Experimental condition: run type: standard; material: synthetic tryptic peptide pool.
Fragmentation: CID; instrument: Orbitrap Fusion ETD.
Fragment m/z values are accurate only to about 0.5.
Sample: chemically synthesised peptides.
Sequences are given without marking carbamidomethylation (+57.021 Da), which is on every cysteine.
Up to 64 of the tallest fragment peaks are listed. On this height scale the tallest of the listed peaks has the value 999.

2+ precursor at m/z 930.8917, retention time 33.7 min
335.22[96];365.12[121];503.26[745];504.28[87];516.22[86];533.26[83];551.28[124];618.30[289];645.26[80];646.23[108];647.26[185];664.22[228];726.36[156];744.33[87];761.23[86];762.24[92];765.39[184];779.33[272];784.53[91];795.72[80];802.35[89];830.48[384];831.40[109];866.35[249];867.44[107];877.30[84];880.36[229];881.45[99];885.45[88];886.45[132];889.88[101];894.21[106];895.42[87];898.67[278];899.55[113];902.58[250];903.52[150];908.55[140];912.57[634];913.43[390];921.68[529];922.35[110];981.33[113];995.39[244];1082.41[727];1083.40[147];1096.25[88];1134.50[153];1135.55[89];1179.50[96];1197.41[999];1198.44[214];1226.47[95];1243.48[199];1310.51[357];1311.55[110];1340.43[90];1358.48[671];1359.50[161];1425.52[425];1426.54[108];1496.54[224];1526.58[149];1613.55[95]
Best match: YADLDSNSDDFDPASTK
Posterior probability: 99%
Mods: none; Theoretical neutral mass: 1859.7697 Da; Explained intensity: 46%; Backbone bonds with an ion: 8 of 16; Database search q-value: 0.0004; Neutral mass: 1859.769 Da
Explained peaks: 335.22 y3+ | 503.26 y5+ | 618.30 y6+ | 765.39 y7+ | 880.36 y8+ | 995.39 y9+ | 1082.41 y10+ | 779.33 b7+ | 866.35 b8+ | 981.33 b9+ | 1096.25 b10+ | 1243.48 b11+ | 1358.48 b12+ | 1526.58 b14+ | 1613.55 b15+ | 1179.50 y11-NH3+ | 647.26 b6-H2O+ | 761.23 b7-H2O+ | 762.24 b7-NH3+ | 1226.47 b11-NH3+ | 1340.43 b12-H2O+ | 921.68 parent-H2O++ | 504.28 y5+ M+1 | 867.44 b8+ M+1 | 881.45 y8+ M+1 | 1083.40 y10+ M+1 | 1359.50 b12+ M+1